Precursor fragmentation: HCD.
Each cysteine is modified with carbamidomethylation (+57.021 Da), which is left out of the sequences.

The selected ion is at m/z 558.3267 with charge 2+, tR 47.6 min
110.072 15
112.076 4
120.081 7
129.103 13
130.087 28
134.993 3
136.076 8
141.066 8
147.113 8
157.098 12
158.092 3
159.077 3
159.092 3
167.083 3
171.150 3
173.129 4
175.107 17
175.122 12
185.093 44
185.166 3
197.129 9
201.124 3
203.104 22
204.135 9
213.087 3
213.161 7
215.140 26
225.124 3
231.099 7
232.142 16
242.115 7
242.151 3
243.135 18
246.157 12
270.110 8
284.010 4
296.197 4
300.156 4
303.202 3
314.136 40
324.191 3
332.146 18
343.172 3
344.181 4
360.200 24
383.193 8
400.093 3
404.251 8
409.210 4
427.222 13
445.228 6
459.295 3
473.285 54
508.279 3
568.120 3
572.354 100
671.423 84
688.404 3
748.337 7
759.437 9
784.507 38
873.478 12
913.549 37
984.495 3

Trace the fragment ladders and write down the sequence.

A neutral mass of 1114.639 Da follows from the precursor at m/z 558.3267 with charge 2+.

Starting from water plus a proton (19.018), the y series reads from the C-terminus:
y1 175.122: +156.104 = R
y2 232.142: +57.020 = G
y3 360.200: +128.058 = Q
y4 473.285: +113.085 = L/I
y5 572.354: +99.069 = V
y6 671.423: +99.069 = V
y7 784.507: +113.084 = L/I
y8 913.549: +129.042 = E
Last y ion to MH+: 202.10 = maybe A + M, or T + T; order not shown

With a proton (1.007) as the starting point, the b ladder from the N-terminus reads:
b2 203.104: +202.097 = maybe A + M, or T + T; order not shown
b3 332.146: +129.042 = E
b4 445.228: +113.082 = L/I

Together the steps give [gap 202.097]ELVVLQGR, with each open stretch written as its mass. Each L may be isoleucine.

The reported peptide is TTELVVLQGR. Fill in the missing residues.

TT accounts for the 202.097 gap (calc. 202.095).
Its calculated mass is 1114.635 Da, and the precursor gives 1114.639.

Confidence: firm
Fragment assignments: 158.092 = y1-NH3 | 175.107 = a2 | 175.122 = y1 | 185.093 = b2-H2O | 185.166 = int(LV-CO) | 203.104 = b2 | 213.087 = int(TE-H2O) | 213.161 = int(LV) | 215.140 = int(EL-CO) | 225.124 = int(EL-H2O) | 231.099 = int(TE) | 232.142 = y2 | 242.151 = int(LQ) | 243.135 = int(EL) | 314.136 = b3-H2O | 332.146 = b3 | 343.172 = y3-NH3 | 344.181 = int(TEL) | 360.200 = y3 | 427.222 = b4-H2O | 445.228 = b4 | 473.285 = y4 | 572.354 = y5 | 671.423 = y6 | 784.507 = y7 | 913.549 = y8